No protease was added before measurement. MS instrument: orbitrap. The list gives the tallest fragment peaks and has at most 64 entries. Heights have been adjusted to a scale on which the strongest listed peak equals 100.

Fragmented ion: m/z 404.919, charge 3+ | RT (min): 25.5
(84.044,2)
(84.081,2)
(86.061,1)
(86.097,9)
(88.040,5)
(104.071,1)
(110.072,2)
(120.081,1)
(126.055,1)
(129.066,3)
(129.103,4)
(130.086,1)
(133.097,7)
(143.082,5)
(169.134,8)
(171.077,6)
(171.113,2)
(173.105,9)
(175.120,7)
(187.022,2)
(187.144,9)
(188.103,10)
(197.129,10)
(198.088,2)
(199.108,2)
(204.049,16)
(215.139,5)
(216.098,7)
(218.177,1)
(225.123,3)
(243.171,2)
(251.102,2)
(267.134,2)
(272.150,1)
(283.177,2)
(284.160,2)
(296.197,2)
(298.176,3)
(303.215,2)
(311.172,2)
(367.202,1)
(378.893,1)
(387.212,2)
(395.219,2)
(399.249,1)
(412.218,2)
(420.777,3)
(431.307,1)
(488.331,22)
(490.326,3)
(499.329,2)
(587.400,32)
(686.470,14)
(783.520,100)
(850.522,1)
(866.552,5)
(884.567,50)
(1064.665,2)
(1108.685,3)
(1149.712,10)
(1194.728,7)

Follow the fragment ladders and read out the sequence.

From precursor m/z 404.919 and charge 3+, the neutral mass comes to 1211.735 Da.

The y-ion series, read from the C-terminus, with a start of 19.018 (water plus a proton):
y1 175.120: +156.102 = R
y2 303.215: +128.095 = K
y3 431.307: +128.092 = K
y4 488.331: +57.024 = G
y5 587.400: +99.069 = V
y6 686.470: +99.070 = V
y7 783.520: +97.050 = P
y8 884.567: +101.047 = T
From the end of the y ladder to the whole peptide (MH+): 328.18 = an unread stretch

Reading, N- to C-terminus: [gap 328.18]TPVVGKKR (unresolved stretches are given as masses).

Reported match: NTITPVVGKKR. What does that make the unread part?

328.18: NTI, 328.175 by calculation
Whole peptide: calculated 1211.735 Da, measured 1211.735.

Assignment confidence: 0.99
Peak assignments: 783.520: y7, 884.567: y8, 587.400: y5, 488.331: y4, 686.470: y6, 197.129: internal PV, 188.103: a2, 187.144: internal TI-CO, 86.097: immonium L/I, 169.134: internal PV-CO, 175.120: y1, 216.098: b2, 866.552: y8-H2O, 215.139: internal TI, 298.176: internal TPV, 490.326: y9-H2O++, 499.329: y9++, 412.218: b4-H2O, 199.108: internal TP, 303.215: y2, 84.081: immonium K-NH3, 171.113: internal TP-CO, 198.088: b2-H2O, 311.172: b3-H2O, 296.197: internal PVV, 431.307: y3, 399.249: precursor-NH3+++